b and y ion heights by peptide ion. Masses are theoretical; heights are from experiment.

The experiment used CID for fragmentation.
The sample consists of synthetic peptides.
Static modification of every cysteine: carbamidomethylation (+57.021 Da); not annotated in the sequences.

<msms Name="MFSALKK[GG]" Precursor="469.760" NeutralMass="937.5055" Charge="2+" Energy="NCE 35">
<masses>261.156 279.116 287.190 330.706 366.148 389.251 404.240 437.185 502.335 550.269 573.372 660.404 678.364 807.472</masses>
<heights>10 25 1 2 12 9 9 8 20 7 18 100 5 15</heights>
<assignment>"y1" "b2" "y4^2" "y5^2" "b3" "y2" "y6^2" "b4" "y3" "b5" "y4" "y5" "b6" "y6"</assignment>
</msms>

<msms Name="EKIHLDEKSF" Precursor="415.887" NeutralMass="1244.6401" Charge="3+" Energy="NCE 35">
<masses>129.576 166.086 253.118 254.648 258.145 311.190 313.145 368.703 369.687 371.229 381.213 438.217 494.759 497.272 508.288 510.256 540.788 558.806 621.372 625.283 736.399 738.367</masses>
<heights>15 24 23 4 4 4 1 4 74 3 9 33 100 12 10 35 55 4 3 46 3 17</heights>
<assignment>"b2^2" "y1" "y2" "b4^2" "b2" "b5^2" "y5^2" "b6^2" "y6^2" "b3" "y3" "y7^2" "y8^2" "b8^2" "b4" "y4" "b9^2" "y9^2" "b5" "y5" "b6" "y6"</assignment>
</msms>

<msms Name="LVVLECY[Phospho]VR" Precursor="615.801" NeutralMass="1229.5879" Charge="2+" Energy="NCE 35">
<masses>213.160 274.187 312.228 403.649 425.312 460.191 509.725 517.217 554.355 559.259 677.248 714.385 806.290 919.374 957.415 1018.443 1056.484</masses>
<heights>29 3 36 4 15 8 100 11 16 6 44 5 41 86 4 59 7</heights>
<assignment>"b2" "y2" "b3" "y5^2" "b4" "y6^2" "y7^2" "y3" "b5" "y8^2" "y4" "b6" "y5" "y6" "b7" "y7" "b8"</assignment>
</msms>

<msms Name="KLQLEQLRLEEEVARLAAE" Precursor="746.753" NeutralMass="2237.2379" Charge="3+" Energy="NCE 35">
<masses>242.186 370.245 483.329 505.311 559.320 561.853 612.372 626.375 630.357 690.896 693.373 729.425 749.915 755.417 804.951 813.944 840.470 853.514 858.468 878.465 918.521 935.007 987.511 999.037 1010.581 1046.100 1055.579 1116.553 1229.637</masses>
<heights>2 1 2 2 2 1 5 5 6 7 5 9 1 5 11 20 3 2 7 33 2 58 8 79 11 11 100 2 3</heights>
<assignment>"b2" "b3" "b4" "b8^2" "y5" "b9^2" "b5" "b10^2" "y6" "b11^2" "y12^2" "y7" "y13^2" "b12^2" "b13^2" "y14^2" "b14^2" "b7" "y8" "y15^2" "b15^2" "y16^2" "y9" "y17^2" "b17^2" "b18^2" "y18^2" "y10" "y11"</assignment>
</msms>

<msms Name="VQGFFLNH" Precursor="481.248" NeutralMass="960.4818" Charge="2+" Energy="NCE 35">
<masses>156.077 228.134 270.120 285.156 383.204 432.224 530.272 579.293 677.341 692.377 734.362 806.420 862.421</masses>
<heights>4 33 2 4 6 19 13 2 5 1 100 3 2</heights>
<assignment>"y1" "b2" "y2" "b3" "y3" "b4" "y4" "b5" "y5" "b6" "y6" "b7" "y7"</assignment>
</msms>

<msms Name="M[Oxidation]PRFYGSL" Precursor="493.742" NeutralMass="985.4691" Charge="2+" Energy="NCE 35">
<masses>219.134 245.095 276.155 356.168 384.679 401.197 420.224 428.195 439.219 548.265 586.287 711.328 742.388 768.350 839.441 855.382</masses>
<heights>32 2 20 12 20 10 20 95 38 25 8 70 10 73 10 100</heights>
<assignment>"y2" "b2" "y3" "b5^2" "b6^2" "b3" "y7^2" "b7^2" "y4" "b4" "y5" "b5" "y6" "b6" "y7" "b7"</assignment>
</msms>

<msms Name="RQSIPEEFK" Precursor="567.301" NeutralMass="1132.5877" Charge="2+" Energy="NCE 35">
<masses>276.637 294.181 356.193 372.199 420.714 423.224 485.283 552.266 582.336 649.319 711.378 762.403 840.421 849.435 977.494 987.489</masses>
<heights>5 38 6 2 2 8 35 2 1 24 29 2 100 2 3 27</heights>
<assignment>"y4^2" "y2" "b6^2" "b3" "b7^2" "y3" "b4" "y4" "b5" "y5" "b6" "y6" "b7" "y7" "y8" "b8"</assignment>
</msms>

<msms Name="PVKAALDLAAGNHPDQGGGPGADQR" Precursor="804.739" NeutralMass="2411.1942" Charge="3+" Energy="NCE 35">
<masses>303.178 325.223 379.183 396.261 418.204 467.298 489.242 529.237 546.263 561.319 577.763 580.382 629.849 643.316 646.292 678.375 695.409 700.337 703.314 731.825 735.889 757.359 767.343 814.380 856.939 859.404 879.530 885.450 916.917 933.977 942.439 950.567 962.487 973.459 998.006 1007.588 1008.978 1044.496 1055.519 1057.466 1108.544 1119.549 1121.631 1154.518 1158.078 1258.690 1291.577 1462.642</masses>
<heights>25 5 1 7 5 5 2 1 3 2 9 13 7 5 8 2 13 6 8 27 17 6 32 9 3 37 11 6 42 4 16 12 3 42 3 7 64 100 52 5 46 3 5 25 2 6 2 2</heights>
<assignment>"y2" "b3" "y8^2" "b4" "y3" "b5" "y4" "y11^2" "y5" "b12^2" "y12^2" "b6" "b13^2" "y6" "y13^2" "b14^2" "b7" "y7" "y14^2" "y15^2" "b15^2" "y8" "y16^2" "y9" "b18^2" "y18^2" "b9" "b19^2" "y19^2" "b20^2" "y10" "b10" "b21^2" "y20^2" "b22^2" "b11" "y21^2" "y22^2" "b23^2" "y11" "y23^2" "b24^2" "b12" "y12" "y24^2" "b13" "y13" "y15"</assignment>
</msms>

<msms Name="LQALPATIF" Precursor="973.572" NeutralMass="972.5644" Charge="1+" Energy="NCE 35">
<masses>313.187 380.218 426.271 548.308 594.361 661.392 695.409 732.429 808.493</masses>
<heights>2 1 5 100 8 13 42 4 97</heights>
<assignment>"b3" "y3" "b4" "y5" "b6" "y6" "b7" "y7" "b8"</assignment>
</msms>

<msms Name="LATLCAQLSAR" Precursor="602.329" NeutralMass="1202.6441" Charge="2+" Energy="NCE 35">
<masses>175.119 185.128 246.156 286.176 287.669 333.188 399.260 403.203 446.272 459.745 510.269 545.787 559.291 574.331 630.328 645.368 758.387 805.398 871.471 918.483 958.503 1019.530 1029.540 1090.567</masses>
<heights>2 3 11 10 2 27 11 7 21 3 26 5 8 36 3 29 8 100 11 15 5 13 2 2</heights>
<assignment>"y1" "b2" "y2" "b3" "y5^2" "y3" "b4" "y7^2" "y4" "y8^2" "y9^2" "y10^2" "b5" "y5" "b6" "y6" "b7" "y7" "b8" "y8" "b9" "y9" "b10" "y10"</assignment>
</msms>

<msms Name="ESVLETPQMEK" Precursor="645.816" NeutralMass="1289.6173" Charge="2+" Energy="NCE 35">
<masses>217.082 276.155 316.150 316.657 407.196 429.234 488.244 535.254 537.779 558.277 581.295 632.307 659.325 733.355 862.398 884.436 975.482 1015.477 1074.550 1144.519 1161.582</masses>
<heights>2 3 10 1 8 9 8 2 11 12 3 49 3 100 56 2 28 5 4 4 1</heights>
<assignment>"b2" "y2" "b3" "y5^2" "y3" "b4" "y8^2" "y4" "y9^2" "b5" "y10^2" "y5" "b6" "y6" "y7" "b8" "y8" "b9" "y9" "b10" "y10"</assignment>
</msms>